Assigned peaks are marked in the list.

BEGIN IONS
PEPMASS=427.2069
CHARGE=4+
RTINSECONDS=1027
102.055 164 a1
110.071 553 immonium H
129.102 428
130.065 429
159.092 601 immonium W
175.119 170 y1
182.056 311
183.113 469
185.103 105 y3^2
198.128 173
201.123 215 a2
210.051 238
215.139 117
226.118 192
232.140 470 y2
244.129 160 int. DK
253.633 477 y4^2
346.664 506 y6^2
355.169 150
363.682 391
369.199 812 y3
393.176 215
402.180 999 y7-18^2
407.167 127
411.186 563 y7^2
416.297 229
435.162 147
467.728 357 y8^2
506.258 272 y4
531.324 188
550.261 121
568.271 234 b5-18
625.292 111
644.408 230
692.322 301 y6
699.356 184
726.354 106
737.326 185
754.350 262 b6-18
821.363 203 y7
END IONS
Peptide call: EVDKNWLEGEHHGR (confidence 99%)
Elemental formula: C73H108N24O24
Error: +1.0 ppm
Share of listed intensity explained: 61%
Backbone bonds with an ion: 7 of 13
Organism: Homo sapiens
Observed mass: 1704.798 Da
Residues the ladder does not order: E1-W6, G9-E10

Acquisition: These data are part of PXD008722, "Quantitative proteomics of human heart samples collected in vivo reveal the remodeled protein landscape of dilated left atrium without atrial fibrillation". The sample under study is from Homo sapiens. Sample conditions: material: right atrium biopsy; clinical group: mitral valve regurgitation; fraction: 6. The protease used was trypsin. Peptides were fragmented with HCD and the spectra were recorded on Q Exactive.